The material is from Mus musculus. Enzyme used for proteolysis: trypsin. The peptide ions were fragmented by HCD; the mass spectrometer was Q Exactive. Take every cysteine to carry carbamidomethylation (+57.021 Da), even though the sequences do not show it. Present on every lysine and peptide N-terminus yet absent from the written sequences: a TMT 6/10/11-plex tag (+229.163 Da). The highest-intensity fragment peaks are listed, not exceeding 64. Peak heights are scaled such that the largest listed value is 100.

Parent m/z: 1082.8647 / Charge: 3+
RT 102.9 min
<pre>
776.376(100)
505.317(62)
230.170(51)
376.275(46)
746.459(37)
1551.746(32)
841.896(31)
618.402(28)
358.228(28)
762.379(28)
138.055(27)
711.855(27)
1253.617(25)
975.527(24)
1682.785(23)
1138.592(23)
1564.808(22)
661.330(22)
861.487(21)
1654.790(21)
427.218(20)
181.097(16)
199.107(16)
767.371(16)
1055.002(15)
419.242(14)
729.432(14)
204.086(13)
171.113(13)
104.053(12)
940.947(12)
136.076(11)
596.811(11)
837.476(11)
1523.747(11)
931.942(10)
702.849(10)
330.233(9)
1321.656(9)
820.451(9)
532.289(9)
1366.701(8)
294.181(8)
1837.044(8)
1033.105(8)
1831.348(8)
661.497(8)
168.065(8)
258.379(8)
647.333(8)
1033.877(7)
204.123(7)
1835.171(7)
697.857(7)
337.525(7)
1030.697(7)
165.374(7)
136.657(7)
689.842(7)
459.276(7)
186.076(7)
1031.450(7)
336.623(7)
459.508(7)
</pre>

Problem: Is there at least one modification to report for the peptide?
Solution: No.

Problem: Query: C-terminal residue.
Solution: K, that is, lysine.

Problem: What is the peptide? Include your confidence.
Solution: QPRPEPEEETEMPTLDYNDQIEK (near certain)

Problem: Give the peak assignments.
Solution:
376.275,y1 +K
505.317,y2 +E
618.402,y3 +I
746.459,y4 +Q
861.487,y5 +D
975.527,y6 +N
1138.592,y7 +Y
1253.617,y8 +D
1366.701,y9 +L
1564.808,y11 +PT
358.228,b1 +Q
837.476,b5
419.242,b5^2
532.289,b7^2 +PE
596.811,b8^2 +E
1321.656,b9 +E
661.330,b9^2
711.855,b10^2 +T
1551.746,b11 +E
776.376,b11^2
1682.785,b12 +M
841.896,b12^2
940.947,b14^2 +PT
1055.002,b16^2 +LD
729.432,y4-NH3
820.451,b5-NH3
702.849,b10-H2O^2
767.371,b11-H2O^2
931.942,b14-H2O^2
330.233,a1
1523.747,a11
1654.790,a12
171.113,internal-PT-CO
181.097,internal-PT-H2O
199.107,internal-PT
427.218,internal-PTLD
104.053,Imm-M
136.076,Imm-Y
230.170,whole tag

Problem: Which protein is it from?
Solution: Adipocyte enhancer-binding protein 1 (Aebp1, Q640N1), residues 216 to 238.

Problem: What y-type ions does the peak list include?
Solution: y1, y2, y3, y4, y5, y6, y7, y8, y9 and y11.

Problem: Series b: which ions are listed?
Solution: b1, b5, b7, b8, b9, b10, b11, b12, b14 and b16.